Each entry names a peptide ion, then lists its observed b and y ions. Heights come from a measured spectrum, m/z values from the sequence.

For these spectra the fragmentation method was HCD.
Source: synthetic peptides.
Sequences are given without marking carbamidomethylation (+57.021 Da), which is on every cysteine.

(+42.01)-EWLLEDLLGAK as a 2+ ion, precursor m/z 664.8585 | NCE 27
1157.6565 [40] <y(10)>, 1054.5455 [10] <b(8)>, 971.5771 [290] <y(9)>, 941.4615 [60] <b(7)>, 858.4931 [999] <y(8)>,
828.3774 [60] <b(6)>, 745.4091 [719] <y(7)>, 713.3505 [50] <b(5)>, 616.3665 [220] <y(6)>, 584.3079 [240] <b(4)>,
579.3319 [460] <y(10)²⁺>, 501.3395 [60] <y(5)>, 486.2922 [30] <y(9)²⁺>, 471.2238 [799] <b(3)>, 429.7502 [10] <y(8)²⁺>,
388.2554 [90] <y(4)>, 358.1397 [909] <b(2)>, 275.1714 [310] <y(3)>, 218.1499 [50] <y(2)>, 147.1128 [80] <y(1)>

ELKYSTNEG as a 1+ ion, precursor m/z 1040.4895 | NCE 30
965.4575 [140] <b(8)>, 836.4149 [160] <b(7)>, 798.3629 [519] <y(7)>, 722.3719 [220] <b(6)>, 670.2679 [150] <y(6)>,
621.3243 [380] <b(5)>, 534.2922 [999] <b(4)>, 371.2289 [240] <b(3)>

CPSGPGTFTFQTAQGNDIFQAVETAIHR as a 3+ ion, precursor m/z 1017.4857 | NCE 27
1570.7972 [200] <y(14)>, 1480.6526 [90] <b(14)>, 1399.7328 [140] <y(12)>, 1397.1832 [160] <y(26)²⁺>, 1352.5940 [270] <b(13)>,
1325.1565 [400] <y(24)²⁺>, 1284.7059 [140] <y(11)>, 1281.5569 [70] <b(12)>, 1276.6300 [70] <y(23)²⁺>, 1197.5955 [220] <y(21)²⁺>,
1180.5092 [330] <b(11)>, 1171.6218 [999] <y(10)>, 1124.0613 [190] <y(20)²⁺>, 1073.5375 [220] <y(19)²⁺>, 1052.4506 [260] <b(10)>,
1024.5535 [689] <y(9)>, 935.9739 [210] <y(17)²⁺>, 905.3822 [190] <b(9)>, 896.4948 [829] <y(8)>, 885.4501 [180] <y(16)²⁺>,
849.9315 [160] <y(15)²⁺>, 825.4577 [659] <y(7)>, 804.3345 [250] <b(8)>, 785.9023 [220] <y(14)²⁺>, 726.3893 [819] <y(6)>,
700.3701 [70] <y(12)²⁺>, 657.2661 [200] <b(7)>, 642.8566 [200] <y(11)²⁺>, 597.3467 [440] <y(5)>, 586.3146 [260] <y(10)²⁺>,
512.7803 [90] <y(9)²⁺>, 496.2990 [250] <y(4)>, 425.2619 [230] <y(3)>, 402.1442 [280] <b(4)>, 345.1227 [360] <b(3)>,
312.1779 [460] <y(2)>, 258.0907 [160] <b(2)>, 175.1190 [290] <y(1)>

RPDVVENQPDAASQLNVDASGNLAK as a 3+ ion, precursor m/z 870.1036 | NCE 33
1507.7135 [30] <b(14)>, 1387.7175 [50] <y(14)>, 1316.6804 [50] <y(13)>, 1292.6229 [160] <b(12)>, 1221.5858 [160] <b(11)>,
1150.5487 [310] <b(10)>, 1101.5898 [230] <y(11)>, 988.5058 [430] <y(10)>, 938.4690 [999] <b(8)>, 874.4629 [180] <y(9)>,
810.4105 [330] <b(7)>, 775.3945 [400] <y(8)>, 696.3675 [430] <b(6)>, 660.3675 [290] <y(7)>, 611.2966 [150] <b(11)²⁺>,
589.3304 [200] <y(6)>, 575.7780 [110] <b(10)²⁺>, 567.3250 [380] <b(5)>, 502.2984 [110] <y(5)>, 469.7382 [120] <b(8)²⁺>,
468.2565 [250] <b(4)>, 445.2769 [50] <y(4)>, 405.7089 [60] <b(7)²⁺>, 369.1881 [240] <b(3)>, 254.1611 [130] <b(2)>,
218.1499 [140] <y(2)>, 147.1128 [60] <y(1)>

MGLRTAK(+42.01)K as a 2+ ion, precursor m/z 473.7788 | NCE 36
815.5098 [999] <y(7)>, 800.4447 [839] <b(7)>, 758.4883 [150] <y(6)>, 645.4042 [190] <y(5)>, 630.3392 [709] <b(6)>,
559.3021 [210] <b(5)>, 489.3031 [150] <y(4)>, 458.2544 [260] <b(4)>, 408.2585 [390] <y(7)²⁺>, 388.2554 [90] <y(3)>,
317.2183 [699] <y(2)>, 302.1533 [40] <b(3)>, 189.0692 [170] <b(2)>, 147.1128 [919] <y(1)>

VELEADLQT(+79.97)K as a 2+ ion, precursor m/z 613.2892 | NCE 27
1126.5028 [120] <y(9)>, 997.4601 [999] <y(8)>, 898.4517 [10] <b(8)>, 884.3761 [410] <y(7)>, 755.3335 [519] <y(6)>,
684.2964 [220] <y(5)>, 569.2695 [120] <y(4)>, 563.7550 [20] <y(9)²⁺>, 542.2820 [30] <b(5)>, 499.2337 [150] <y(8)²⁺>,
471.2449 [70] <b(4)>, 456.1854 [30] <y(3)>, 442.6917 [10] <y(7)²⁺>, 342.2024 [170] <b(3)>, 328.1268 [30] <y(2)>,
229.1183 [979] <b(2)>, 147.1128 [30] <y(1)>

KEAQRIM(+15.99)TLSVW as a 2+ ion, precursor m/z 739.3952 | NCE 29
1349.6882 [30] <y(11)>, 1273.6932 [119] <b(11)>, 1220.6456 [60] <y(10)>, 1174.6249 [149] <b(10)>, 1149.6085 [15] <y(9)>,
1087.5929 [134] <b(9)>, 1021.5499 [15] <y(8)>, 974.5088 [30] <b(8)>, 873.4611 [89] <b(7)>, 726.4257 [60] <b(6)>,
637.3503 [790] <b(11)²⁺>, 613.3416 [75] <b(5)>, 610.8264 [15] <y(10)²⁺>, 587.8161 [999] <b(10)²⁺>, 544.3000 [477] <b(9)²⁺>,
504.2816 [15] <y(4)>, 487.7580 [149] <b(8)²⁺>, 457.2405 [15] <b(4)>, 437.2342 [45] <b(7)²⁺>, 391.1976 [30] <y(3)>,
329.1819 [30] <b(3)>, 304.1656 [328] <y(2)>, 258.1448 [45] <b(2)>, 205.0972 [716] <y(1)>